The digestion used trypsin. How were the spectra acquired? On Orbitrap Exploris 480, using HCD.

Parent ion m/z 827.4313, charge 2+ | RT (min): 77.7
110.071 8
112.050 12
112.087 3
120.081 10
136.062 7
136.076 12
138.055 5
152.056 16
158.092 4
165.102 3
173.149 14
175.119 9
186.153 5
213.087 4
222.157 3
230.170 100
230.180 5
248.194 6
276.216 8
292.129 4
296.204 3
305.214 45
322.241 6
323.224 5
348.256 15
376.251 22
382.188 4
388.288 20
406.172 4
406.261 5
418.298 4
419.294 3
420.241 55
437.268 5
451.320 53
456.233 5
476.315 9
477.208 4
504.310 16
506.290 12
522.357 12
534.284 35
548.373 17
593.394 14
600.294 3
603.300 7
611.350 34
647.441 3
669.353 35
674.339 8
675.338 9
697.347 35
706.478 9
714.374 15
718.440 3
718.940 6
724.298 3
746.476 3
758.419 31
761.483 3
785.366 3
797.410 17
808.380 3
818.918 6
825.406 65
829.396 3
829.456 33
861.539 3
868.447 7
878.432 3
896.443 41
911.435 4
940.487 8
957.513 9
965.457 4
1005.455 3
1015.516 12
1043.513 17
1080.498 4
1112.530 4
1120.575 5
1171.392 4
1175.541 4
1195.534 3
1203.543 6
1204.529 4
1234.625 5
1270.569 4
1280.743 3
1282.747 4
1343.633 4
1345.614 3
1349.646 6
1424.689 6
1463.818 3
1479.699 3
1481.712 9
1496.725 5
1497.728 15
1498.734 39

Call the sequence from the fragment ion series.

The precursor at m/z 827.4313, charge 2+, has a neutral mass of 1652.848 Da.

y ions: C-terminus first, starting mass water plus a proton (19.018):
y1 451.320: +432.302 = K(+304.21)
y2 611.350: +160.030 = C(+57.02)
y3 758.419: +147.069 = F
y4 829.456: +71.037 = A
y5 957.513: +128.057 = Q
y6 1120.575: +163.062 = Y
y7 1234.625: +114.050 = N
Subtract the last y ion from the whole peptide (MH+): 419.23 = D with the terminal +304.21

For the b series, read from the N-terminus and start from a proton (1.007):
b1 420.241: +419.234 = D with the terminal +304.21
b2 534.284: +114.043 = N
b3 697.347: +163.063 = Y
b4 825.406: +128.059 = Q
b5 896.443: +71.037 = A
b6 1043.513: +147.070 = F
b7 1203.543: +160.030 = C(+57.02)
The whole peptide (MH+ - H2O) lies 432.30 above the last b ion, matching K(+304.21)

Match = [TMTpro]-DNYQAFC[Carbamidomethyl]K[TMTpro], mass (calc.) = 1652.848 Da.

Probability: 0.99
Matched peaks: 120.081 Imm-F, 136.076 Imm-Y, 292.129 internal YQ, 305.214 whole tag, 406.172 internal NYQ, 420.241 b1, 451.320 y1, 477.208 internal NYQA, 506.290 a2, 534.284 b2, 611.350 y2, 669.353 a3, 697.347 b3, 758.419 y3, 797.410 a4, 808.380 b4-NH3, 818.918 parent-NH3++, 825.406 b4, 829.456 y4, 868.447 a5, 878.432 b5-H2O, 896.443 b5, 940.487 y5-NH3, 957.513 y5, 1015.516 a6, 1043.513 b6, 1120.575 y6, 1175.541 a7, 1203.543 b7, 1234.625 y7